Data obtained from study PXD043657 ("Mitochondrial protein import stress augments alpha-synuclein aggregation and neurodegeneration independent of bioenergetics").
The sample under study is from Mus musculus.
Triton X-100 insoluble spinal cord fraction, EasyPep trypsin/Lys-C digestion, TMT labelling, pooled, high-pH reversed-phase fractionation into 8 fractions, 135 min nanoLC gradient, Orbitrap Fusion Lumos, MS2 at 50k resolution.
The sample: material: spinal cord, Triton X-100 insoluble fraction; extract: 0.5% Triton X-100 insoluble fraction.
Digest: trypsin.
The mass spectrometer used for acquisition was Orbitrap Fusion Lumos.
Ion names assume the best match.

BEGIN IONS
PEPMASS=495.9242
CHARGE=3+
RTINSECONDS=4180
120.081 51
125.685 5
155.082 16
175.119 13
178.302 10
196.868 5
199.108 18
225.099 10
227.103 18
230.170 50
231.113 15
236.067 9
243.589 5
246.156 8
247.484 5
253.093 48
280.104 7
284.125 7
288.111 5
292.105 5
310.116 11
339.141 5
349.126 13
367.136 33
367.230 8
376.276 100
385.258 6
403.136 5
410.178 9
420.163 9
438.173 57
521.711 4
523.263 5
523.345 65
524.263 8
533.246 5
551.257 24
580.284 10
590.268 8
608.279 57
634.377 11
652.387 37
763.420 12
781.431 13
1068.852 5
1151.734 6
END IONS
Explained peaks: y1 376.276 | y2 523.345 | y3 652.387 | y4 781.431 | b2 253.093 | b3 310.116 | b4 367.136 | b5 438.173 | b6 551.257 | b7 608.279 | y3-H2O 634.377 | y4-H2O 763.420 | b3-H2O 292.105 | b4-H2O 349.126 | b5-H2O 420.163 | b6-H2O 533.246 | b7-H2O 590.268 | a2 225.099 | a4 339.141 | a5 410.178 | a6 523.263 | a7 580.284 | int(GP) 155.082 | int(PE-CO) 199.108 | int(PE) 227.103 | int(GPE) 284.125 | imm F 120.081 | cleaved tag 230.170
Plausible peptides:
  DHGGALGPEEFK(tmt) [confident, 99%]
Formula: C63[13C]4H101N16[15N]O21; Monoisotopic mass: 1484.7462 Da; Backbone bonds with an ion: 10 of 11; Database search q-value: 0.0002; From protein: Alpha-actinin-4 (Actn4, P57780)